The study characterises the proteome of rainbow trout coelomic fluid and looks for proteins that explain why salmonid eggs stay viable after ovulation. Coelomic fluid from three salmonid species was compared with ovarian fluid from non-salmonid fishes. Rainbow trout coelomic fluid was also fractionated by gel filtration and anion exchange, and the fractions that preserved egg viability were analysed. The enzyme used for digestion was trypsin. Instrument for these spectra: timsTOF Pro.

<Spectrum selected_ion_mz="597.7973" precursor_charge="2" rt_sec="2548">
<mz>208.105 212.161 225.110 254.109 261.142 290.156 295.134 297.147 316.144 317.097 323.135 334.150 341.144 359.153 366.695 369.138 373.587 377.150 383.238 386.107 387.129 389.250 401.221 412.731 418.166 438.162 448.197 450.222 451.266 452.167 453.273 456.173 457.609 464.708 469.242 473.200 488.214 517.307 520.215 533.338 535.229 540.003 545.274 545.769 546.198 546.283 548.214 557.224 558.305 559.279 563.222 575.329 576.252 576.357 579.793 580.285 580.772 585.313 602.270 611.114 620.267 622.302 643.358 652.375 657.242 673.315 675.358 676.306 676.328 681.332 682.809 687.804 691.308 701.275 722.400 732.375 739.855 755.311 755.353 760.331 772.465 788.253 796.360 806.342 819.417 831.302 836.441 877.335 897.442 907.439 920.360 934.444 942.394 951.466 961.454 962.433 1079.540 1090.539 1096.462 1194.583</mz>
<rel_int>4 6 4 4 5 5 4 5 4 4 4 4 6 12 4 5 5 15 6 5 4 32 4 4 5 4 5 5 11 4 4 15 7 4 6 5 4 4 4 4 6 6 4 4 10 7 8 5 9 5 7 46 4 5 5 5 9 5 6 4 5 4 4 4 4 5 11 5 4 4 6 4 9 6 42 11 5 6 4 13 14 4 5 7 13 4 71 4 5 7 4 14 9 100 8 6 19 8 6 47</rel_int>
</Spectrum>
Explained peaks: 341.144 [b3-H2O+], 359.153 [b3+], 389.250 [y3+], 448.197 [int. NFW], 456.173 [b4-NH3+], 473.200 [b4+], 558.305 [y4-NH3+], 563.222 [int. DNFW], 575.329 [y4+], 620.267 [b5+], 722.400 [y5+], 806.342 [b6+], 819.417 [y6-NH3+], 836.441 [y6+], 934.444 [y7-NH3+], 951.466 [y7+], 1194.583 [p+]
Sequence: DKDNFWLTR
Assignment confidence: 99%
Formula: C54H79N15O16; Monoisotopic mass: 1193.5829 Da; Backbone bonds with an ion: 5 of 8; Observed mass: 1193.580 Da